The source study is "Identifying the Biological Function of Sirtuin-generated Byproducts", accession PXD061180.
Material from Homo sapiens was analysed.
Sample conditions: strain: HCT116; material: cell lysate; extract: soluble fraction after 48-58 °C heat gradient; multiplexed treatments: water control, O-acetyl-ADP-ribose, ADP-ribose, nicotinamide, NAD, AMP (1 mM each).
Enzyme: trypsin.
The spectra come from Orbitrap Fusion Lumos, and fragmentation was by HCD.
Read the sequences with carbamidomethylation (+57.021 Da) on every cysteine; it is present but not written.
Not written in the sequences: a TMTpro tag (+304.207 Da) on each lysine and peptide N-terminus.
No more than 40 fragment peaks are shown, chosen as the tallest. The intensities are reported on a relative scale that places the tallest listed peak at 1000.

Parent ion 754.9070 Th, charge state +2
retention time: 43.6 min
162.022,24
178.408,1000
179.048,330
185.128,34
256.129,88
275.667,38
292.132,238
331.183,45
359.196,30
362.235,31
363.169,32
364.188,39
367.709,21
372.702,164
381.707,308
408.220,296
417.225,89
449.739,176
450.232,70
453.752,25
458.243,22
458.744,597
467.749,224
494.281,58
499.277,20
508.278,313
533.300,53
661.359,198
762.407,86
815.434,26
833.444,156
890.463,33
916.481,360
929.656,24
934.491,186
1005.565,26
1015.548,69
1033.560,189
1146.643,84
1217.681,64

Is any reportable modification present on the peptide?
No reportable modification.

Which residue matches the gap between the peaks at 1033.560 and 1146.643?
Taking the difference yields 113.083, in agreement with leucine or isoleucine (L/I), residue mass 113.084.

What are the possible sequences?
GGNQTATVIALC
Posterior probability: 0.99

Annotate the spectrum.
916.481 b7-H2O, 179.048 y1, 292.132 y2, 661.359 b4, 1033.560 b8, 934.491 b7, 833.444 b6, 762.407 b5, 1146.643 b9, 1015.548 b8-H2O, 1217.681 b10, 533.300 b3, 363.169 y3, 362.235 b1, 1005.565 a8, 815.434 b6-H2O, 458.243 y4-H2O

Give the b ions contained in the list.
b1, b3, b4, b5, b6, b7, b8, b9 and b10.

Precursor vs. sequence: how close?
From the calculated m/z, 754.9067, an error of +0.4 ppm follows.

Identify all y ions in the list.
y1, y2 and y3.

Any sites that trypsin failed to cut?
Zero.